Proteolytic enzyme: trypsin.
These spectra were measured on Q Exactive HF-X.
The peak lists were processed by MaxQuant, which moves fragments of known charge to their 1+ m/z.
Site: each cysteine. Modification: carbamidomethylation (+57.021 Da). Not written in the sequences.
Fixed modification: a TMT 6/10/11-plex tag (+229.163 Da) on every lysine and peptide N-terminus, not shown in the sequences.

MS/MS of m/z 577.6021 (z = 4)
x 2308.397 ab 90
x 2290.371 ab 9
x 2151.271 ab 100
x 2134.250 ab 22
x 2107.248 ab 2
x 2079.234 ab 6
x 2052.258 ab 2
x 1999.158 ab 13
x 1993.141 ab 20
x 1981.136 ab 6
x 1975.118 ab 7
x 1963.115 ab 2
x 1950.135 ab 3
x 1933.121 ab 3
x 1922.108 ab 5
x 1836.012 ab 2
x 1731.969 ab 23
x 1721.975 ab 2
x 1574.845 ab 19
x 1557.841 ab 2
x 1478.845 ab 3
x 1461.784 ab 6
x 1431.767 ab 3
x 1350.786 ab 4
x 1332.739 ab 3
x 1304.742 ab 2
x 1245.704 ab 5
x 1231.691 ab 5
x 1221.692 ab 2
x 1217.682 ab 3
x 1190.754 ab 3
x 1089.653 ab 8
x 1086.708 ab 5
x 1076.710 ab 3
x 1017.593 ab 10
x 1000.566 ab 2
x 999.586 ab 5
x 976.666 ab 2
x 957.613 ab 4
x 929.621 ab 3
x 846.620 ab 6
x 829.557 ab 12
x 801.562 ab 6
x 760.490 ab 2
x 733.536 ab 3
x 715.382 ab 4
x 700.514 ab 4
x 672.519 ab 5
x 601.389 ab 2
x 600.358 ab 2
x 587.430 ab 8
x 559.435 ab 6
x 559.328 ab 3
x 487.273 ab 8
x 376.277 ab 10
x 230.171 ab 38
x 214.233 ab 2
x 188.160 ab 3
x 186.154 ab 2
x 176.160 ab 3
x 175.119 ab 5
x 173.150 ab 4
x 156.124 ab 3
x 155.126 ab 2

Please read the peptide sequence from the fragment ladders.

The neutral mass calculated from the precursor m/z 577.6021 and charge 4+ is 2306.379 Da.

y series from the C-terminal end, starting value H2O + H+ (19.018):
y1 376.277: +357.259 = K(+229.16)
y2 733.536: +357.259 = K(+229.16)
y3 846.620: +113.084 = L/I
y5 1076.710: +230.090 = a gap that fits E + T, or M + V (order open)
y6 1190.754: +114.044 = N
y7 1350.786: +160.032 = C(+57.02)
y8 1478.845: +128.059 = Q
Step from the last y ion to MH+: 828.54 = unidentified residues

Start at 1.007 (a proton) and follow the b series from the N-terminus:
b1 587.430: +586.423 = K(+229.16) with the terminal +229.16
b2 700.514: +113.084 = L/I
b3 829.557: +129.043 = E
b4 957.613: +128.056 = Q
b6 1231.691: +274.078 = a gap that fits C(+57.02) + N (order open)
b7 1332.739: +101.048 = T
b8 1461.784: +129.045 = E
From the final b ion to the whole peptide (MH+ minus water): 827.59 = unidentified residues

KLEQCNTELKK matches; calculated mass 2306.380 Da. The steps do not tell L from I, so the letters chosen there are not shown by the ladders.

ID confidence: very strong, 99%
Fragment assignments:
230.171: cleaved tag
376.277: y1
559.328: b5++
559.435: a1
587.430: b1
672.519: a2
700.514: b2
733.536: y2
801.562: a3
829.557: b3
846.620: y3
929.621: a4
957.613: b4
1076.710: y5
1190.754: y6
1231.691: b6
1304.742: a7
1332.739: b7
1350.786: y7
1461.784: b8
1478.845: y8
1557.841: b9-NH3